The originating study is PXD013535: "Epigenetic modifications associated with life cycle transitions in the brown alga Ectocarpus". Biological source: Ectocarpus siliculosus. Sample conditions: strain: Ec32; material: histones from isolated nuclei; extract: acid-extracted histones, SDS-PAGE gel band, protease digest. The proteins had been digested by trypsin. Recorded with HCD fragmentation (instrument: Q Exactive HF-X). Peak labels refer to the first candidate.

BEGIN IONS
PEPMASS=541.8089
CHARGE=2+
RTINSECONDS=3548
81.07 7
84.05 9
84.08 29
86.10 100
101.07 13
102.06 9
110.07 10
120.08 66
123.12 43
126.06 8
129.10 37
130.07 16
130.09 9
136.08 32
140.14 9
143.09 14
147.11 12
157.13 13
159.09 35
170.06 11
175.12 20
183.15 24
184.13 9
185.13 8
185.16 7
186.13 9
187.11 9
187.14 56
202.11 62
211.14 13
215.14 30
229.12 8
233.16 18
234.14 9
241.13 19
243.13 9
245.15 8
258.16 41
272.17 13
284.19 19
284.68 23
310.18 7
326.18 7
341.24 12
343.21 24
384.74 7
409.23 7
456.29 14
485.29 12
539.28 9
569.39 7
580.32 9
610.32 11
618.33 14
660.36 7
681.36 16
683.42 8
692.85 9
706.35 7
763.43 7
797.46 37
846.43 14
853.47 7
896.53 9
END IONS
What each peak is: [(86.10, "imm(L/I)"), (258.16, "a(2)"), (797.46, "y(7)"), (159.09, "imm(W)"), (343.21, "y(3)"), (175.12, "y(1)"), (456.29, "y(4)"), (896.53, "y(8)"), (683.42, "y(6)"), (326.18, "y(3)-NH3")]
Assignment: WVNNLLPAR 0.99
Formula: C50H79N15O12 | Calculated monoisotopic mass: 1081.6033 Da | Precursor error: -0.0 ppm | Share of listed intensity explained: 25% | Organism: Ectocarpus siliculosus